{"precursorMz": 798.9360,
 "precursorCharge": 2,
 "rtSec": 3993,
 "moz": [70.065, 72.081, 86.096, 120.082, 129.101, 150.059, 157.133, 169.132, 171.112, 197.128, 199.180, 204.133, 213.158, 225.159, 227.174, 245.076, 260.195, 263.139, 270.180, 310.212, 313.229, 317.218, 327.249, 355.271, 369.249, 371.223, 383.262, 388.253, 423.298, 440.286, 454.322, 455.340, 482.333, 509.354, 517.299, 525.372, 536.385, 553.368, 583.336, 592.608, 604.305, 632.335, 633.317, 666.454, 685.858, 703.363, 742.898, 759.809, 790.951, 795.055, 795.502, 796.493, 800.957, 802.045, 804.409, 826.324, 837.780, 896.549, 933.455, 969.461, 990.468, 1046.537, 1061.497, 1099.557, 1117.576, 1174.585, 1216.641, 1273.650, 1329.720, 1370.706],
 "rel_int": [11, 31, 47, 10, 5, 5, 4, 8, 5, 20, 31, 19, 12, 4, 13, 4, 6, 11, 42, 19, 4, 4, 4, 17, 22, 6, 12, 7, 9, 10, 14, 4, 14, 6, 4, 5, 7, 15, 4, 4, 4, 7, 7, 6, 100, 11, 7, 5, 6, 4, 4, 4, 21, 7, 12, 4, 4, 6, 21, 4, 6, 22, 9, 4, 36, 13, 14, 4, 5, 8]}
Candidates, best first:
* LLPVIADEIEDELK (confidence 99%)
Molecular formula: C72H121N15O25 | Matched intensity: 40% | Backbone bonds with an ion: 7 of 13 | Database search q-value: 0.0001 | Precursor neutral mass: 1595.857 Da | Order taken from the database: D7-I9, E10-E12, L13-K14
Marked peaks: y2 = 260.195, y5 = 633.317, y8 = 990.468, y9 = 1061.497, y10 = 1174.585, y11 = 1273.650, y12 = 1370.706, y12²⁺ = 685.858, b2 = 227.174, b4 = 423.298, b5 = 536.385, y1-H2O = 129.101, y3-H2O = 371.223, a2 = 199.180, int(LPV) = 310.212, immonium P = 70.065, immonium V = 72.081, immonium L/I = 86.096

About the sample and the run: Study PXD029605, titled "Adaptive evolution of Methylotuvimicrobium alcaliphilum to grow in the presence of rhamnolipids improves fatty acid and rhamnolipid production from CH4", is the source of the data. The sample material stems from Methylotuvimicrobium alcaliphilum 20Z. The sample: material: cells; medium: Pi medium with methane. The proteins were cleaved with trypsin. Source instrument: 6550 iFunnel Q-TOF LC/MS.